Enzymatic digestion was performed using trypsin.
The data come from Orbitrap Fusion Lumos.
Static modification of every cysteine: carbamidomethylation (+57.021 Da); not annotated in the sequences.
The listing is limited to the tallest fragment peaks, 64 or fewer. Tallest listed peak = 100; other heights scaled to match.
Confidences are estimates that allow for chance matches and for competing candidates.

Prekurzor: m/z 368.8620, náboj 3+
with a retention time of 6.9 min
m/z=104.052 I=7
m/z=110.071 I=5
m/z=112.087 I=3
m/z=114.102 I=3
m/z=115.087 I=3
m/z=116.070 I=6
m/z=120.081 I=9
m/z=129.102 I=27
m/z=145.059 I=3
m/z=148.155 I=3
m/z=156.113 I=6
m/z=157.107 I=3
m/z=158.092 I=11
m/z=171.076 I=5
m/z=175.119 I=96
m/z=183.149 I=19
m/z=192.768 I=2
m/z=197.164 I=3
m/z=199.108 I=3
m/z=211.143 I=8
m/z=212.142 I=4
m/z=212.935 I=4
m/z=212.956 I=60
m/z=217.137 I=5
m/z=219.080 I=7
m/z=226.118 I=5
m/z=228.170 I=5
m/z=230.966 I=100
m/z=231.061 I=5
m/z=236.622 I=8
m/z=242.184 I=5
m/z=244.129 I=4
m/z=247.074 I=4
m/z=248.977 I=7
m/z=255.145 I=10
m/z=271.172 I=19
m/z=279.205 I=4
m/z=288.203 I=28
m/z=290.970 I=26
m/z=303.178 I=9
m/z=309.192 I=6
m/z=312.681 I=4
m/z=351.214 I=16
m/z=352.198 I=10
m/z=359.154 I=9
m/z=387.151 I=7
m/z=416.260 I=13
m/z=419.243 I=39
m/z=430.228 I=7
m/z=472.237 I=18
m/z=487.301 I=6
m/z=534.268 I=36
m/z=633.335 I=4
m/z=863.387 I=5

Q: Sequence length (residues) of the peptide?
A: Length: 9 residues.

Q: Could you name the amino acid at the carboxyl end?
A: R (arginine).

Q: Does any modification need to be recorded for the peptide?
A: No reportable modification.

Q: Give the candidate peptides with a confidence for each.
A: LKDDVDMLR
Estimated probability: 99%

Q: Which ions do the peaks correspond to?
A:
y1	175.119
y2	288.203
y3	419.243
y4	534.268
y5	633.335
y7	863.387
b2	242.184
b4	472.237
b4++	236.622
y1-H2O	157.107
y1-NH3	158.092
y2-NH3	271.172
internal-KDD	359.154
immonium M	104.052
immonium R-NH3	112.087

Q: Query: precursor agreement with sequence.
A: The error is -0.3 ppm, given a calculated m/z of 368.8621.

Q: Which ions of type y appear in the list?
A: y1, y2, y3, y4, y5 and y7.

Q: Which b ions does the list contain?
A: b2 and b4.